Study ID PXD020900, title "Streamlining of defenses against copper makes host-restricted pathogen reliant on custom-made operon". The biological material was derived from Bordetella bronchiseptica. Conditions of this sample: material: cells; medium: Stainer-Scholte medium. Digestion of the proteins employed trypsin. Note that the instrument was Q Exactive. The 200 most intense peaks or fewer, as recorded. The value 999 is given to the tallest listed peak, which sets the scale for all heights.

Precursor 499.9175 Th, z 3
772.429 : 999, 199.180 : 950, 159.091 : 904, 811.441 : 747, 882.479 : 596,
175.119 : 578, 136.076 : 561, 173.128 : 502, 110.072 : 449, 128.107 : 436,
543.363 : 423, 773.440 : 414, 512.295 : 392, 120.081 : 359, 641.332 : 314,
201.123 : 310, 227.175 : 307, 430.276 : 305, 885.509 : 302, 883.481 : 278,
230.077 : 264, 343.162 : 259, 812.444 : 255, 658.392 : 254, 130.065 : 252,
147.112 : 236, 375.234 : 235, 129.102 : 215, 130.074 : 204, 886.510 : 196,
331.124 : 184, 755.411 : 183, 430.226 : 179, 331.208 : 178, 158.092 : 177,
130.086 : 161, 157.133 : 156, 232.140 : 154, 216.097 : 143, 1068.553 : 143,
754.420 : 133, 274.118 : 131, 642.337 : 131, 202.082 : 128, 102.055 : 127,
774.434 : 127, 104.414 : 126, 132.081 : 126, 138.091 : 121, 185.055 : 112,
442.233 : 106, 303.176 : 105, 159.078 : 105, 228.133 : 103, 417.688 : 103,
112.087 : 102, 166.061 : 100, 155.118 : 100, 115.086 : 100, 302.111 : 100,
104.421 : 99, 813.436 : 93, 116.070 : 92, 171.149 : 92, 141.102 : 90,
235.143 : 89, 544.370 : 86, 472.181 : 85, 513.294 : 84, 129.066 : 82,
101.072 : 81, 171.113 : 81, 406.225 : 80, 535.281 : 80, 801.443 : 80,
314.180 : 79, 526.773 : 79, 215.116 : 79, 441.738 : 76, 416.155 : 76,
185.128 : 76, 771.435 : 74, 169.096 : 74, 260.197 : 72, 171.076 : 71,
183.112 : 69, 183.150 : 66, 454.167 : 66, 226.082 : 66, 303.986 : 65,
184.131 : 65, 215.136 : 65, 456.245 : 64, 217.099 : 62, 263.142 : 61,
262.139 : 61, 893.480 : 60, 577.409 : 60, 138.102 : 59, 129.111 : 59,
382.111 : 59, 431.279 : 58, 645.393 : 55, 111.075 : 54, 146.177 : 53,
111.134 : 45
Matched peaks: 175.119 = y1+ +R, 375.234 = y3+ +SL, 512.295 = y4+ +H, 641.332 = y5+ +E, 754.420 = y6+ +L, 811.441 = y7+ +G, 406.225 = y7++, 882.479 = y8+ +A, 441.738 = y8++, 1068.553 = y9+ +W, 201.123 = b2+ +VT, 158.092 = y1-NH3+, 183.112 = b2-H2O+, 173.128 = a2+, 331.124 = internal-TND, 416.155 = internal-NDW, 102.055 = imm. E, 110.072 = imm. H, 112.087 = imm. R-NH3, 159.091 = imm. W, 111.075 = imm. H M+1, 513.294 = y4+ M+1, 642.337 = y5+ M+1, 812.444 = y7+ M+1, 883.481 = y8+ M+1
Proposed peptide: VTNDWAGLEHSLR (99%)
Modified residues: none; Formula: C65H100N20O21; Backbone bonds with an ion: 9 of 12; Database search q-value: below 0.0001; Protein match: Glycoside hydrolase, family 31 (L490_3987, A0ABR4RAW1); Residues: 404-416; Taxon: Bordetella bronchiseptica; Residues whose order the peaks leave open: V1-T2, N3-D4, S11-L12